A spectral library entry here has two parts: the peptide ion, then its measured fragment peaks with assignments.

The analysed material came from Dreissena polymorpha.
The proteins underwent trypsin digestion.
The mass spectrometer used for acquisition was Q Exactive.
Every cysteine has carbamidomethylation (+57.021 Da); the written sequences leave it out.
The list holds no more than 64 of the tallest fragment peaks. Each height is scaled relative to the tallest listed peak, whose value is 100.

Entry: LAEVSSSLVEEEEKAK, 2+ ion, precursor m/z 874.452
* 129.102, Intensität 13 (y1-18)
* 130.086, Intensität 2 (y1-17)
* 147.113, Intensität 3 (y1)
* 157.134, Intensität 32 (a2)
* 183.113, Intensität 9
* 185.128, Intensität 81 (b2)
* 201.087, Intensität 18 (internal AE)
* 201.123, Intensität 12 (y2-17)
* 211.107, Intensität 2 (internal EV-18)
* 213.040, Intensität 6
* 213.065, Intensität 10
* 218.149, Intensität 9 (y2)
* 229.119, Intensität 9 (internal EV)
* 240.132, Intensität 3
* 254.148, Intensität 2
* 270.146, Intensität 3
* 282.181, Intensität 2
* 286.174, Intensität 6 (a3)
* 298.140, Intensität 9
* 300.156, Intensität 8 (internal AEV)
* 314.171, Intensität 84 (b3)
* 346.245, Intensität 12 (y3)
* 357.176, Intensität 4
* 369.178, Intensität 4 (internal EEK-18)
* 370.123, Intensität 2 (internal EEE-18)
* 383.193, Intensität 3
* 385.246, Intensität 12 (a4)
* 387.185, Intensität 4 (internal EEK)
* 388.134, Intensität 4 (internal EEE)
* 401.209, Intensität 2
* 413.240, Intensität 10 (b4)
* 455.254, Intensität 3
* 475.287, Intensität 11 (y4)
* 482.263, Intensität 3 (b5-18)
* 500.274, Intensität 3 (b5)
* 567.272, Intensität 2
* 585.291, Intensität 3
* 604.332, Intensität 13 (y5)
* 656.336, Intensität 3
* 668.334, Intensität 9 (y12^2)
* 715.367, Intensität 3 (y6-18)
* 717.865, Intensität 3 (y13^2)
* 733.374, Intensität 12 (y6)
* 782.394, Intensität 4 (y14^2)
* 782.888, Intensität 6
* 815.380, Intensität 2
* 817.915, Intensität 3 (y15^2)
* 844.400, Intensität 4 (y7-18)
* 862.417, Intensität 31 (y7)
* 961.482, Intensität 38 (y8)
* 1015.487, Intensität 3
* 1074.569, Intensität 24 (y9)
* 1161.597, Intensität 31 (y10)
* 1189.565, Intensität 11
* 1248.628, Intensität 42 (y11)
* 1317.640, Intensität 3 (y12-18)
* 1318.639, Intensität 3 (y12-17)
* 1335.664, Intensität 100 (y12)
* 1417.692, Intensität 3 (y13-17)
* 1434.727, Intensität 27 (y13)
* 1563.756, Intensität 8 (y14)
Estimated probability: 0.99

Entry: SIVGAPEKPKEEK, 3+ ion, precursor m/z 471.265
* 101.072, Intensität 3
* 102.056, Intensität 4 (immonium E)
* 110.071, Intensität 22
* 120.081, Intensität 12
* 127.087, Intensität 2
* 128.107, Intensität 4
* 129.102, Intensität 72 (y1-18)
* 129.113, Intensität 3
* 130.086, Intensität 18 (y1-17)
* 132.081, Intensität 4
* 136.075, Intensität 13
* 147.113, Intensität 19 (y1)
* 157.097, Intensität 15 (internal VG)
* 158.060, Intensität 4
* 159.092, Intensität 9
* 170.061, Intensität 3
* 173.128, Intensität 100 (a2)
* 175.118, Intensität 14
* 183.112, Intensität 4 (b2-18)
* 185.164, Intensität 3
* 197.128, Intensität 3
* 199.107, Intensität 4 (internal PE-28)
* 200.139, Intensität 4
* 201.124, Intensität 19 (b2)
* 209.104, Intensität 3
* 226.119, Intensität 2 (internal GAP)
* 227.103, Intensität 10 (internal PE)
* 228.135, Intensität 3 (internal VGA)
* 240.134, Intensität 4
* 244.129, Intensität 2
* 246.181, Intensität 3
* 253.093, Intensität 8
* 258.145, Intensität 4 (y2-18)
* 276.156, Intensität 4 (y2)
* 348.183, Intensität 4
* 355.195, Intensität 10 (internal PEK)
* 382.136, Intensität 2
* 405.194, Intensität 2 (y3)
* 407.679, Intensität 2
* 418.207, Intensität 2
* 483.765, Intensität 4 (y8-18^2)
* 487.262, Intensität 8
* 492.772, Intensität 29 (y8^2)
* 528.292, Intensität 7 (y9^2)
* 556.803, Intensität 9 (y10^2)
* 557.295, Intensität 2
* 558.299, Intensität 7
* 582.214, Intensität 9
* 606.334, Intensität 9 (y11^2)
* 612.328, Intensität 3 (y5-18)
* 630.343, Intensität 14 (y5)
* 734.358, Intensität 2
* 758.437, Intensität 7 (y6)
* 838.422, Intensität 3
* 984.537, Intensität 9 (y8)
Estimated probability: 0.99

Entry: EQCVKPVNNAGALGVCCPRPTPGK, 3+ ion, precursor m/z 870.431
* 212.102, Intensität 4
* 232.111, Intensität 9 (internal CV-28)
* 240.098, Intensität 21 (b2-18)
* 258.108, Intensität 17 (b2)
* 260.106, Intensität 5 (internal CV)
* 301.187, Intensität 27 (y3)
* 309.118, Intensität 8
* 311.172, Intensität 4 (internal PVN)
* 380.193, Intensität 5
* 400.127, Intensität 42 (b3-18)
* 408.188, Intensität 21
* 418.139, Intensität 11 (b3)
* 425.213, Intensität 7 (internal PVNN)
* 426.201, Intensität 10
* 496.248, Intensität 7 (internal PVNNA)
* 499.195, Intensität 18 (b4-18)
* 499.280, Intensität 4 (y5)
* 517.202, Intensität 4 (b4)
* 526.251, Intensität 11 (b9-18^2)
* 536.753, Intensität 12 (y9^2)
* 561.770, Intensität 13 (b10-18^2)
* 586.290, Intensität 4 (y10^2)
* 590.278, Intensität 10 (b11-18^2)
* 607.292, Intensität 4
* 614.801, Intensität 14 (y11^2)
* 624.337, Intensität 9
* 634.806, Intensität 4 (b12^2)
* 671.342, Intensität 12 (y12^2)
* 681.361, Intensität 10
* 706.862, Intensität 7 (y13^2)
* 735.385, Intensität 8 (y14^2)
* 735.869, Intensität 4
* 752.437, Intensität 37 (y7)
* 753.430, Intensität 11
* 841.413, Intensität 4 (b7)
* 864.434, Intensität 4 (p-18^3)
* 912.480, Intensität 26 (y8)
* 913.455, Intensität 9
* 937.451, Intensität 10 (b8-18)
* 944.408, Intensität 4
* 974.482, Intensität 4 (y19-17^2)
* 982.997, Intensität 21 (y19^2)
* 1039.026, Intensität 8
* 1047.032, Intensität 14 (y20^2)
* 1055.485, Intensität 8 (y9-17)
* 1072.502, Intensität 71 (y9)
* 1086.568, Intensität 7
* 1100.494, Intensität 9
* 1112.530, Intensität 4
* 1129.576, Intensität 11
* 1141.531, Intensität 4
* 1171.575, Intensität 23 (y10)
* 1177.084, Intensität 5
* 1197.585, Intensität 4 (b11)
* 1211.572, Intensität 4 (y11-17)
* 1228.593, Intensität 100 (y11)
* 1240.602, Intensität 7 (y23^2)
* 1268.601, Intensität 10 (b12)
* 1341.671, Intensität 26 (y12)
* 1412.700, Intensität 8 (y13)
* 1413.695, Intensität 8 (y13 iso1)
* 1469.747, Intensität 27 (y14)
* 1470.732, Intensität 19
* 1540.779, Intensität 4 (y15)
Estimated probability: 0.99

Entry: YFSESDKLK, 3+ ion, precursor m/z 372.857
* 84.045, Intensität 9 (immonium E-18)
* 84.081, Intensität 22 (immonium K-17)
* 86.097, Intensität 77 (immonium L/I)
* 91.059, Intensität 13
* 101.071, Intensität 4
* 102.055, Intensität 10 (immonium E)
* 110.072, Intensität 5
* 119.049, Intensität 10
* 120.081, Intensität 72 (immonium F)
* 126.055, Intensität 4
* 127.087, Intensität 9
* 129.102, Intensität 46 (y1-18)
* 130.086, Intensität 12 (y1-17)
* 136.076, Intensität 100 (immonium Y)
* 147.044, Intensität 5
* 147.113, Intensität 32 (y1)
* 154.050, Intensität 4
* 155.081, Intensität 14
* 157.133, Intensität 5
* 158.093, Intensität 4
* 171.076, Intensität 5
* 173.092, Intensität 5
* 173.129, Intensität 5
* 175.119, Intensität 24
* 183.076, Intensität 4
* 189.087, Intensität 11
* 199.181, Intensität 13
* 207.112, Intensität 9 (internal FS-28)
* 217.079, Intensität 6
* 218.149, Intensität 11
* 226.118, Intensität 7
* 227.174, Intensität 5
* 235.106, Intensität 5 (internal FS)
* 242.186, Intensität 4 (y2-18)
* 260.197, Intensität 12 (y2)
* 268.166, Intensität 5
* 283.144, Intensität 10 (a2)
* 285.010, Intensität 13
* 286.010, Intensität 18
* 287.007, Intensität 14
* 288.202, Intensität 11
* 319.198, Intensität 19
* 351.195, Intensität 4 (y6-18^2)
* 355.070, Intensität 16
* 356.070, Intensität 17
* 357.068, Intensität 18
* 359.240, Intensität 17
* 363.715, Intensität 16
* 375.235, Intensität 4
* 388.292, Intensität 5 (y3)
* 403.716, Intensität 4 (y7^2)
* 414.268, Intensität 4
* 432.281, Intensität 21
* 444.245, Intensität 5 (internal SDKL)
* 467.225, Intensität 4
* 545.369, Intensität 6
* 559.357, Intensität 5
* 561.336, Intensität 4
* 590.351, Intensität 14 (y5)
* 610.404, Intensität 5
* 616.381, Intensität 4
* 719.391, Intensität 7 (y6)
* 738.464, Intensität 5
* 806.423, Intensität 10 (y7)
Estimated probability: 0.99

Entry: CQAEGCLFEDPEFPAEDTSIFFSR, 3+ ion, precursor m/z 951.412
* 199.107, Intensität 9 (internal PE-28)
* 201.123, Intensität 6 (internal SI)
* 213.088, Intensität 5 (internal DP)
* 215.139, Intensität 4
* 217.134, Intensität 4
* 226.155, Intensität 6
* 227.102, Intensität 36 (internal PE)
* 240.135, Intensität 2
* 242.150, Intensität 3
* 262.151, Intensität 5 (y2)
* 277.118, Intensität 5 (internal FE)
* 284.139, Intensität 5
* 289.094, Intensität 9 (b2)
* 298.140, Intensität 9 (internal PAE)
* 324.119, Intensität 4 (internal EDP-18)
* 331.140, Intensität 7
* 342.130, Intensität 11 (internal EDP)
* 346.176, Intensität 3
* 360.134, Intensität 9 (b3)
* 374.170, Intensität 9 (internal PEF)
* 374.216, Intensität 6
* 392.144, Intensität 6 (internal FED)
* 409.218, Intensität 9 (y3)
* 413.166, Intensität 9 (internal PAED)
* 416.259, Intensität 4
* 489.170, Intensität 9 (b4)
* 515.330, Intensität 2
* 556.289, Intensität 17 (y4)
* 628.416, Intensität 5
* 629.242, Intensität 5
* 635.310, Intensität 17 (y11^2)
* 669.370, Intensität 6 (y5)
* 706.225, Intensität 6 (b6)
* 708.841, Intensität 6 (y12^2)
* 756.406, Intensität 11 (y6)
* 802.292, Intensität 3 (b7-17)
* 803.432, Intensität 4
* 819.304, Intensität 8 (b7)
* 820.319, Intensität 4
* 828.531, Intensität 6
* 857.455, Intensität 26 (y7)
* 931.528, Intensität 3
* 957.572, Intensität 9
* 958.561, Intensität 5
* 966.384, Intensität 5 (b8)
* 972.474, Intensität 22 (y8)
* 1046.543, Intensität 4
* 1049.535, Intensität 2
* 1070.653, Intensität 6
* 1083.507, Intensität 2 (y9-18)
* 1095.435, Intensität 5 (b9)
* 1101.520, Intensität 21 (y9)
* 1154.560, Intensität 2 (y10-18)
* 1155.552, Intensität 2 (y10-17)
* 1172.559, Intensität 24 (y10)
* 1185.630, Intensität 3
* 1210.451, Intensität 8 (b10)
* 1251.599, Intensität 4 (y11-18)
* 1269.611, Intensität 100 (y11)
* 1299.709, Intensität 6
* 1386.724, Intensität 5
* 1416.673, Intensität 12 (y12)
* 1483.819, Intensität 13
* 1642.778, Intensität 9 (y14)
Estimated probability: 0.99

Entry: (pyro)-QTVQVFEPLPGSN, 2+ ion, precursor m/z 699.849
* 101.071, Intensität 9 (immonium Q)
* 120.081, Intensität 10 (immonium F)
* 127.087, Intensität 2 (internal PG-28)
* 129.102, Intensität 4
* 133.061, Intensität 17 (y1)
* 136.076, Intensität 4
* 155.082, Intensität 14 (internal PG)
* 175.119, Intensität 3
* 183.149, Intensität 7 (internal PL-28)
* 185.055, Intensität 3
* 200.139, Intensität 4 (internal VQ-28)
* 201.123, Intensität 2 (internal TV)
* 202.082, Intensität 6 (y2-18)
* 203.067, Intensität 6 (y2-17)
* 211.145, Intensität 5 (internal PL)
* 214.118, Intensität 2
* 220.093, Intensität 16 (y2)
* 228.134, Intensität 23 (internal VQ)
* 242.113, Intensität 21 (internal PGS)
* 244.165, Intensität 5
* 247.144, Intensität 3 (internal VF)
* 259.104, Intensität 4 (y3-18)
* 266.149, Intensität 7
* 277.117, Intensität 14 (y3)
* 282.180, Intensität 2
* 284.161, Intensität 4 (a3)
* 294.145, Intensität 21 (b3-18)
* 312.155, Intensität 17 (b3)
* 329.182, Intensität 15 (internal TVQ)
* 339.129, Intensität 7
* 356.157, Intensität 17 (y4-18)
* 357.140, Intensität 26 (y4-17)
* 374.167, Intensität 100 (y4)
* 375.165, Intensität 9
* 412.219, Intensität 6 (a4)
* 440.213, Intensität 56 (b4)
* 487.249, Intensität 3 (y5)
* 494.259, Intensität 3
* 511.289, Intensität 9 (a5)
* 522.259, Intensität 2 (b5-17)
* 539.282, Intensität 34 (b5)
* 584.301, Intensität 7 (y6)
* 686.350, Intensität 4 (b6)
* 883.748, Intensität 5
* 884.084, Intensität 6
* 884.411, Intensität 5
* 884.737, Intensität 2
* 925.483, Intensität 2
* 966.207, Intensität 3
* 966.537, Intensität 3
* 985.129, Intensität 2
* 985.470, Intensität 2
* 1082.284, Intensität 3
* 1082.527, Intensität 4
* 1094.046, Intensität 6
* 1094.541, Intensität 9
* 1138.604, Intensität 3
* 1217.118, Intensität 8
* 1217.604, Intensität 12
* 1219.087, Intensität 2
* 1230.591, Intensität 3
* 1230.929, Intensität 2
* 1231.249, Intensität 3
* 1325.112, Intensität 5
Estimated probability: 0.99